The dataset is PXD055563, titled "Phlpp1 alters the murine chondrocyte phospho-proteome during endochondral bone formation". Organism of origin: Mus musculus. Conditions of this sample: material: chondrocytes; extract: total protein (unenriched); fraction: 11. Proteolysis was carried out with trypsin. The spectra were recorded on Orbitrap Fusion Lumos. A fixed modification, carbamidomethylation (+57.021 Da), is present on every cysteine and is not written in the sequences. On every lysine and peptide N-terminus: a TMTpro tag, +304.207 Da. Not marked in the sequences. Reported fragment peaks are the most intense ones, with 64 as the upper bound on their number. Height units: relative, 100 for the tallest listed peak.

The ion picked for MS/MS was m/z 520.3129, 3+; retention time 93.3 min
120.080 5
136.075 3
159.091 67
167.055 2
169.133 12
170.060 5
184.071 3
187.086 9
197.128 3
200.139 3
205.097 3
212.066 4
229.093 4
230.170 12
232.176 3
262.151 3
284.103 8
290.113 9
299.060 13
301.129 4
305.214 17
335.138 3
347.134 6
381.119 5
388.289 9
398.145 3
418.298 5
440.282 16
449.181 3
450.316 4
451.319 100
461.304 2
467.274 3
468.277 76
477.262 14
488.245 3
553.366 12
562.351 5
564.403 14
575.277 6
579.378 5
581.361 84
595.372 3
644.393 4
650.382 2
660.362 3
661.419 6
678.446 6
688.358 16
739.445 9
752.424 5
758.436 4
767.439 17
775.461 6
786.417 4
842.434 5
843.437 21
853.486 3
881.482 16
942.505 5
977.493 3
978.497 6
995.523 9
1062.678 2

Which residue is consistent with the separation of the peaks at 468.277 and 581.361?
The gap equals 113.084 and corresponds to leucine or isoleucine (L/I), which has a residue mass of 113.084.

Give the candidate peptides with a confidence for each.
YLWNNIK
Probability correct: 0.99

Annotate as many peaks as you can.
451.319 is y1; 564.403 is y2; 678.446 is y3; 468.277 is b1; 581.361 is b2; 767.439 is b3; 881.482 is b4; 995.523 is b5; 661.419 is y3-NH3; 775.461 is y4-NH3; 978.497 is b5-NH3; 440.282 is a1; 553.366 is a2; 739.445 is a3; 853.486 is a4; 229.093 is internal-NN; 301.129 is internal-WN; 136.075 is Imm-Y; 159.091 is Imm-W; 305.214 is intact tag

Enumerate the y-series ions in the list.
y1, y2 and y3.

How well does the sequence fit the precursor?
By calculation the m/z is 520.3128, which means an error of +0.3 ppm.

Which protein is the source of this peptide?
Calpain small subunit 1 (Capns1, O88456), residues 166 to 172 (other genes whose proteins hold it: 1).